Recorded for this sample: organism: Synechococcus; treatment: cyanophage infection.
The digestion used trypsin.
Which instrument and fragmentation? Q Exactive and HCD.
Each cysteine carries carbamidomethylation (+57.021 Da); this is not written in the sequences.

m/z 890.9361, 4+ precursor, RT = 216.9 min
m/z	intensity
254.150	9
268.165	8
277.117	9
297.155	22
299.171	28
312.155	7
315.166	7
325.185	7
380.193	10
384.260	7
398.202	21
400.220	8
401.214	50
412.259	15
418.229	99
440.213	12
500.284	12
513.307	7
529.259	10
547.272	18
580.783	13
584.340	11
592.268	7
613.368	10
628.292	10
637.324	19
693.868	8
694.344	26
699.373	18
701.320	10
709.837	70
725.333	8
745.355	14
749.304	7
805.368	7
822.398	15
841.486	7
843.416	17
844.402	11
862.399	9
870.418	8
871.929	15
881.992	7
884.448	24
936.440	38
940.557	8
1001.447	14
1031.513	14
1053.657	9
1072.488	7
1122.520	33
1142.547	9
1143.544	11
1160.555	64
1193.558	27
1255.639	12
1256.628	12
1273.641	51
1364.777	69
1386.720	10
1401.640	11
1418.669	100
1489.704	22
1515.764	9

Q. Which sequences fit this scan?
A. IGQITADGQFEILESTDGPVAPQAWNQFEPSSK
Chance of being right: 0.99

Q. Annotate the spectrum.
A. 254.15 (int. GPV), 268.17 (int. PVA), 277.12 (int. FE), 297.16 (int. APQ), 299.17 (b3+), 325.19 (int. GPVA), 384.26 (a4+), 400.22 (y4-H2O+), 412.26 (b4+), 418.23 (y4+), 513.31 (b5+), 529.26 (y5-H2O+), 547.27 (y5+), 584.34 (b6+), 694.34 (y6+), 699.37 (b7+), 701.32 (y12-NH3++), 709.84 (y12++), 725.33 (int. PQAWNQ), 745.36 (y13++), 805.37 (y7-NH3+), 822.40 (y7+), 843.42 (y15++), 871.93 (y16++), 884.45 (b9+), 936.44 (y8+), 1031.51 (b10+), 1122.52 (y9+), 1142.55 (b11-H2O+), 1143.54 (b11-H2O+ isotope), 1160.56 (b11+), 1193.56 (y10+), 1255.64 (b12-H2O+), 1273.64 (b12+), 1386.72 (b13+), 1401.64 (y12-NH3+), 1418.67 (y12+), 1489.70 (y13+), 1515.76 (b14+)

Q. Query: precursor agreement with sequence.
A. Error in ppm: +1.3 (calculated m/z 890.9350).

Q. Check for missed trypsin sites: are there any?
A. No missed sites.

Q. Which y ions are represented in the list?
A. y4, y5, y6, y7, y8, y9, y10, y12, y13, y15 and y16.

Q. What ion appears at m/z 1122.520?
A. m/z 1122.520 corresponds to y9+, i.e. the last 9 residues (WNQFEPSSK), charge 1+.